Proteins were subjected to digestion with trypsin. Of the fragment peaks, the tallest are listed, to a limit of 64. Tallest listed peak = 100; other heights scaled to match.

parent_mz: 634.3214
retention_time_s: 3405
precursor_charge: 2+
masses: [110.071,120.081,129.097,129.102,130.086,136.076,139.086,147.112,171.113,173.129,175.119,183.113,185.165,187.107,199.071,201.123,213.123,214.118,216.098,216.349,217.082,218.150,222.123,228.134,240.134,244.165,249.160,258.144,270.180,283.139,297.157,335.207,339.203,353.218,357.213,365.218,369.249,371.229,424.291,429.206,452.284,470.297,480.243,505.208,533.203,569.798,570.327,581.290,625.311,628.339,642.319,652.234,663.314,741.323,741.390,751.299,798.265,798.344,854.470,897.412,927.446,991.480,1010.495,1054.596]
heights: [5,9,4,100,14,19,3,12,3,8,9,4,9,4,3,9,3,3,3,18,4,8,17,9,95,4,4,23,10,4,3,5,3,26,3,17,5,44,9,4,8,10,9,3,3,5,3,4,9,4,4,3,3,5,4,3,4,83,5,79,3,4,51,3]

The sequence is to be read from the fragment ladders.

For precursor m/z 634.3214 and charge 2+: neutral mass 1266.628 Da.

y ladder, starting at 19.018 for water plus a proton, read from the C-terminus:
y1 147.112: +128.094 = K
y2 218.150: +71.038 = A
y3 365.218: +147.068 = F
y4 480.243: +115.025 = D
y5 581.290: +101.047 = T
y6 741.323: +160.033 = C(+57.02)
y7 798.344: +57.021 = G
y8 897.412: +99.068 = V
y9 1010.495: +113.083 = L/I
Difference between MH+ and the last y ion: 257.14 = a gap that may be E + K, or R + T (this step gives no order)

The b-ion series, read from the N-terminus, with a start of 1.007 (one proton):
b2 258.144: +257.137 = a gap that may be E + K, or R + T (this step gives no order)
b3 371.229: +113.085 = L/I
b4 470.297: +99.068 = V

Result: <gap 257.137>LVGC[Carbamidomethyl]TDFAK, incomplete where a mass is shown. Read L as L or I.

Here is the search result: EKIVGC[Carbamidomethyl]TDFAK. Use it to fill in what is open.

257.137 = EK (calculated 257.138)
Its calculated mass is 1266.628 Da, and the precursor gives 1266.628.

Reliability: near certain
Peaks accounted for: [(120.081, "F immonium"), (129.102, "y1-H2O+"), (130.086, "y1-NH3+"), (147.112, "y1+"), (199.071, "internal-TD-H2O"), (201.123, "y2-NH3+"), (217.082, "internal-TD"), (218.150, "y2+"), (240.134, "b2-H2O+"), (258.144, "b2+"), (270.180, "internal-IVG"), (353.218, "b3-H2O+"), (365.218, "y3+"), (371.229, "b3+"), (452.284, "b4-H2O+"), (470.297, "b4+"), (480.243, "y4+"), (569.798, "y10++"), (581.290, "y5+"), (625.311, "parent-H2O++"), (741.323, "y6+"), (798.344, "y7+"), (897.412, "y8+"), (1010.495, "y9+")]